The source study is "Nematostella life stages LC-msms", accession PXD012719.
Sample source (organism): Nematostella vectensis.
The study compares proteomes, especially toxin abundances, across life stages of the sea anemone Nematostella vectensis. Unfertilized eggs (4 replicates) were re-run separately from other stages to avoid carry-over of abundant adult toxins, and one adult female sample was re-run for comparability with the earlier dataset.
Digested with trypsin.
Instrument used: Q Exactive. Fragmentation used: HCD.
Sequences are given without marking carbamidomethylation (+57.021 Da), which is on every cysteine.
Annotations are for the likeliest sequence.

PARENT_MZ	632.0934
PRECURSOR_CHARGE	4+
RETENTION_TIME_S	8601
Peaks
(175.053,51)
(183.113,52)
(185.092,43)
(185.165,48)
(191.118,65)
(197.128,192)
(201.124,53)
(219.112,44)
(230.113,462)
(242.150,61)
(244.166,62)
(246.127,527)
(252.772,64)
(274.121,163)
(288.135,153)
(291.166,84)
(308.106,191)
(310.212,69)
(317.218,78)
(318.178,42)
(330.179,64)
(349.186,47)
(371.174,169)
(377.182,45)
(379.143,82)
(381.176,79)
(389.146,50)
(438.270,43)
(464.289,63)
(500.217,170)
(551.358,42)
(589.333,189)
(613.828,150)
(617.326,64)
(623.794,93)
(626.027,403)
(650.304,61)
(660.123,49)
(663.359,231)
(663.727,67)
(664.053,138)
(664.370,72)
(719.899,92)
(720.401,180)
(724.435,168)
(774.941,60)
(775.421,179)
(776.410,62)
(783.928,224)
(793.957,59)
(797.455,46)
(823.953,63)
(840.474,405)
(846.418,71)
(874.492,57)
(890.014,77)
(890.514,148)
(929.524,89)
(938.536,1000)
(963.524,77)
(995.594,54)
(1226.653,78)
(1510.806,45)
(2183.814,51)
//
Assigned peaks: 291.166: y3+, 1226.653: y11+, 613.828: y11++, 663.359: y12++, 719.899: y13++, 783.928: y14++, 840.474: y15++, 890.014: y16++, 938.536: y17++, 626.027: y17+++, 663.727: y18+++, 230.113: b3+, 377.182: b4+, 650.304: b6+, 846.418: b8+, 775.421: y14-NH3++, 929.524: y17-H2O++, 349.186: a4+, 183.113: internal LS-H2O, 191.118: internal AF-CO, 197.128: internal PV, 201.124: internal LS, 219.112: internal AF, 242.150: internal IQ, 246.127: internal CL-CO, 274.121: internal CL, 308.106: internal FC, 310.212: internal LPV, 371.174: internal CLP, 379.143: internal AFC, 438.270: internal PVIQ, 551.358: internal PVIQI, 890.514: y16++ isotope
Peptide candidates:
1. TGAFCLPVIQIVHETIRDALSGK 99%
Modified residues: only the fixed ones; Error: -1.1 ppm; Backbone bonds with an ion: 11 of 22; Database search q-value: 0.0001; Taxon: Nematostella vectensis; Observed mass: 2524.344 Da; Stretches of unproven order: T1-A3, H13-L20, S21-K23